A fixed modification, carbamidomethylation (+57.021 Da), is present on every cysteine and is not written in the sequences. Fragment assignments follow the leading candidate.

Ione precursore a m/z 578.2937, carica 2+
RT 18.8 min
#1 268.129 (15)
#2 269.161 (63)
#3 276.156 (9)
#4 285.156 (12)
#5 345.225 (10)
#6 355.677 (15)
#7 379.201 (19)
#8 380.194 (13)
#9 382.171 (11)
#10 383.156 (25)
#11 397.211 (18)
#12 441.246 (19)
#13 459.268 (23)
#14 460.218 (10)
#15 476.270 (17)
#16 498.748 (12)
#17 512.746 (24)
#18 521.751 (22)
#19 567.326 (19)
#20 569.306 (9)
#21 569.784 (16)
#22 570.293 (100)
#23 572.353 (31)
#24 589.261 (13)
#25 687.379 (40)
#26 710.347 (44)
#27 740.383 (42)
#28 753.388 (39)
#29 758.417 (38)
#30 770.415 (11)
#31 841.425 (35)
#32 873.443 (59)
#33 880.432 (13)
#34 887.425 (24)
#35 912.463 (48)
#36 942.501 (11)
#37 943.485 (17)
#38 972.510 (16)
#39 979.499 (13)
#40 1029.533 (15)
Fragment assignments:
276.156,y(3)
476.270,y(5)
880.432,b(8)
979.499,b(9)
569.784,parent-NH3(2+)
Leading candidate: WTASHPSIVAS, probability 0.30 or other, probability 0.70
Measured neutral mass: 1154.573 Da

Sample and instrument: Taxon: Myxococcus xanthus DK 1622. Conditions of this sample: strain: DK1622 background; material: cells. The digesting enzyme was trypsin. Which instrument and fragmentation? Orbitrap Exploris 480 and HCD.